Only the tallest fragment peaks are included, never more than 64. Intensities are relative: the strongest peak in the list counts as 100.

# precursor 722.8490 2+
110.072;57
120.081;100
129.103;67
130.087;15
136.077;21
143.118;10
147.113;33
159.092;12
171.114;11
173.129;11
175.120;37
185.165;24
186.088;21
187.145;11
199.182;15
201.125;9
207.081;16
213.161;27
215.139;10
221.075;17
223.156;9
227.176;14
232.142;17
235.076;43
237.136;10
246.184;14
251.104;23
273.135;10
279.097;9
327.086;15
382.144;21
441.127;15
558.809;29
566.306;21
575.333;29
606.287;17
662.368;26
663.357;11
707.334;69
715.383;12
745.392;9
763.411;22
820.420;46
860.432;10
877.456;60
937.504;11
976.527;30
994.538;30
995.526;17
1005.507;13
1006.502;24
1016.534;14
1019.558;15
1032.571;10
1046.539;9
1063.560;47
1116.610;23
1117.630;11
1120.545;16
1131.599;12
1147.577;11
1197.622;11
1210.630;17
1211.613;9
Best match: M[Oxidation]SFSVNTSPFVGR, probability 99%
Modified residues: oxidation on M1; Calculated mass: 1443.6816 Da; Precursor error: +1.2 ppm; Intensity explained: 34%; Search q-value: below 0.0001; Order taken from the database: M1-S2, P9-V11
Peak assignments: 175.120 y1 +R | 232.142 y2 +G | 575.333 y5 +PFV | 662.368 y6 +S | 763.411 y7 +T | 877.456 y8 +N | 976.527 y9 +V | 1063.560 y10 +S | 1210.630 y11 +F | 235.076 b2 +M[Oxidation]S | 382.144 b3 +F | 860.432 y8-17 | 1046.539 y10-17 | 207.081 a2 | 120.081 imm(F)

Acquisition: Proteolytic enzyme: trypsin. Method used for fragmentation: HCD.